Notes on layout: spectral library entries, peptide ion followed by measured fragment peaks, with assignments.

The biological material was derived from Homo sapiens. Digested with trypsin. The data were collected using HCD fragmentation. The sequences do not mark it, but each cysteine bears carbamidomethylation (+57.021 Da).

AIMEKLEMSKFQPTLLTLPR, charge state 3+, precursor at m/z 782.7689
172.650	3	?
175.119	4	y1
185.127	16	b2
195.112	4	?
199.108	5	internal PT
208.599	3	?
211.922	3	?
212.138	3	?
216.133	3	internal SK
232.110	3	?
233.093	7	internal ME-28
237.122	4	?
240.132	5	internal EK-18
258.144	4	internal EK
261.089	4	internal ME
271.145	4	?
272.170	5	y2
276.132	6	internal FQ
290.313	3	?
316.166	5	b3
342.190	3	?
367.568	3	?
375.490	3	?
385.253	5	y3
386.200	3	?
389.182	4	internal MEK
423.306	4	?
445.207	5	b4
456.291	4	?
461.199	4	?
486.301	5	y4
502.266	5	internal IMEK
599.385	16	y5
631.305	5	?
655.309	4	?
712.468	16	y6
718.341	6	?
802.418	5	?
887.487	7	y15^2
910.567	100	y8
943.492	5	?
948.468	5	?
977.463	6	?
1006.585	6	?
1038.618	21	y9
1081.578	7	y18^2
1082.098	7	?
1087.557	5	?
1185.687	20	y10
P(correct): 99%

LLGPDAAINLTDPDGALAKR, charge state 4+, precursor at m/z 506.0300
157.134	4	?
175.119	7	y1
199.181	22	a2
200.140	16	internal AK
213.087	4	internal PD
217.082	7	internal TD
227.176	15	b2
228.135	17	internal IN
270.109	7	internal GPD
308.201	3	y6^2
341.146	4	internal GPDA
401.466	3	?
414.241	100	y8^2
418.226	4	?
419.997	3	?
444.208	3	internal NLTD
458.236	3	?
464.958	3	?
471.754	47	y9^2
480.245	3	?
496.275	3	b5
497.276	4	?
500.279	3	?
500.579	3	?
504.279	8	?
513.276	3	y10-18^2
522.278	81	y10^2
525.271	18	internal PDGALA
531.771	7	?
549.303	3	b6-18
550.338	3	?
567.313	13	b6
569.815	4	y11-18^2
578.819	38	y11^2
580.312	8	?
592.982	4	?
593.323	9	?
598.984	18	y18^3
610.359	12	a7
615.396	14	y6
618.326	4	?
620.340	8	b7-18
626.839	4	y12-18^2
627.328	24	y12-17^2
633.314	3	?
635.842	60	y12^2
638.352	59	b7
639.368	14	?
641.328	4	?
644.851	3	?
683.870	8	y13-17^2
692.386	8	y13^2
719.406	3	?
719.898	3	?
727.901	3	y14^2
728.412	3	?
730.421	3	y7
751.437	10	b8
752.419	3	?
827.474	27	y8
848.456	8	b9-17
865.476	16	b9
942.505	9	y9
1043.560	4	?
P(correct): 99%